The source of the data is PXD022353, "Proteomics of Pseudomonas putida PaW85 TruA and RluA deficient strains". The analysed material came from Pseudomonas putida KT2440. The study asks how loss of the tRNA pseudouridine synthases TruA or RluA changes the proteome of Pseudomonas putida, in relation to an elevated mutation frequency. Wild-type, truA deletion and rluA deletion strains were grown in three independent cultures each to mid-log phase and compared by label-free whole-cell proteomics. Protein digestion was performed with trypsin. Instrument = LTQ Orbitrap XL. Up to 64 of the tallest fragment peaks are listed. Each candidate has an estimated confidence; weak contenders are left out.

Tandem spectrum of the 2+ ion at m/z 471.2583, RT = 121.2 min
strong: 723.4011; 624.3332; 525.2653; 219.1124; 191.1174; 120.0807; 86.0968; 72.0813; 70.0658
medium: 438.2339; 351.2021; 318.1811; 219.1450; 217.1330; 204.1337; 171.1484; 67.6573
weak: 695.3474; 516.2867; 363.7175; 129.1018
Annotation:
204.1337  y2
351.2021  y3
438.2339  y4
525.2653  y5
624.3332  y6
723.4011  y7
219.1124  b2
318.1811  b3
129.1018  y1-H2O
191.1174  a2
72.0813  imm. V
120.0807  imm. F
Candidate peptides:
1. AFVVSSFGK	near certain
Modifications: none
Formula: C45H68N10O12
Calculated mass: 940.5018 Da
Share of listed intensity explained: 80%
Bonds covered: 6 of 8
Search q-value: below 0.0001
Species: Pseudomonas putida